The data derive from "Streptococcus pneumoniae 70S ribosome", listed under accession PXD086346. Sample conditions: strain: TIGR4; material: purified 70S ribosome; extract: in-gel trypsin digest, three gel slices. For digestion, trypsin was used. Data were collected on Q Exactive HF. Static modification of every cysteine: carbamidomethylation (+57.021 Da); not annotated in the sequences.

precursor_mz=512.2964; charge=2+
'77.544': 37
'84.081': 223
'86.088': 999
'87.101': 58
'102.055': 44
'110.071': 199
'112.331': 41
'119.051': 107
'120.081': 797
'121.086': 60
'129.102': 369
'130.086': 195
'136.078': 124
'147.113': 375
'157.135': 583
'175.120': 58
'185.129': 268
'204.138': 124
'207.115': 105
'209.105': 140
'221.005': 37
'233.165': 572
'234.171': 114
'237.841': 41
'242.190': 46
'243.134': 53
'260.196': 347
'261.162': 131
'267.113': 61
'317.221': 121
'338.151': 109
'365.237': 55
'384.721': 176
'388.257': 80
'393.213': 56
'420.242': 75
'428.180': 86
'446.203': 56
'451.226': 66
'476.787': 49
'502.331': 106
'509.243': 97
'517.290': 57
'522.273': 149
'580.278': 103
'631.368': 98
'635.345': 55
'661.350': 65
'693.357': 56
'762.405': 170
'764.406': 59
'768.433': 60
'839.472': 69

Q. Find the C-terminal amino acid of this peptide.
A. Lysine, written K.

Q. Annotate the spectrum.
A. y1+ +K 147.113 | y2+ +L 260.196 | y4+ +LE 502.331 | y5+ +E 631.368 | y6+ +H 768.433 | y6++ 384.721 | y7+ +A 839.472 | y7++ 420.242 | y8++ +L 476.787 | b2+ +AL 185.129 | b5+ +AHE 522.273 | b6+ +L 635.345 | b7+ +E 764.406 | y1-H2O+ 129.102 | y1-NH3+ 130.086 | y2-H2O+ 242.190 | a2+ 157.135 | internal AHE 338.151 | internal HELE 509.243 | K-NH3 immonium 84.081 | E immonium 102.055 | H immonium 110.071

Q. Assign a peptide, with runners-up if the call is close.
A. ALAHELELK, probability 0.99

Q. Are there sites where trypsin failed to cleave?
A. Zero.